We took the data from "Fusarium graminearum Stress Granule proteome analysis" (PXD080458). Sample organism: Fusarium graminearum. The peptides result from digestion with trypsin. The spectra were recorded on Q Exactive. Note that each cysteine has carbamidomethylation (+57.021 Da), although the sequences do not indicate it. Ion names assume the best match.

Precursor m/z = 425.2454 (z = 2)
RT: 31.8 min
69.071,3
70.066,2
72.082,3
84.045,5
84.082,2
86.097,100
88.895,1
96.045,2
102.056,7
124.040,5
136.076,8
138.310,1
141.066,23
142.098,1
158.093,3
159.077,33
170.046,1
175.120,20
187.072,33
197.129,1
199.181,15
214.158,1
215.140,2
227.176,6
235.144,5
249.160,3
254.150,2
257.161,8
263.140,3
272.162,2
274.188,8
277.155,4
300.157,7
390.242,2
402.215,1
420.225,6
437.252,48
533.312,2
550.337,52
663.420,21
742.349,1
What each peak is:
86.097  imm L/I
550.337  y4
437.252  y3
159.077  a2
187.072  b2
663.420  y5
175.120  y1
199.181  int(II-CO)
274.188  y2
257.161  y2-NH3
136.076  imm Y
102.056  imm E
300.157  b3
227.176  int(II)
420.225  y3-NH3
235.144  int(YV-CO)
84.045  imm E-H2O
277.155  int(IY)
263.140  int(YV)
158.093  y1-NH3
72.082  imm V
249.160  int(IY-CO)
272.162  a3
533.312  y4-NH3
390.242  int(IIY)
Candidates, best first:
1. GEIIYVR, confident, 99%
Modified residues: none; Mass error: +0.8 ppm; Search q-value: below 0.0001; From protein: RRM domain-containing protein (FUG_LOCUS350155, A0A4E9DLV3); Location: 250-256; Observed mass: 848.476 Da; Residues the ladder does not order: G1-E2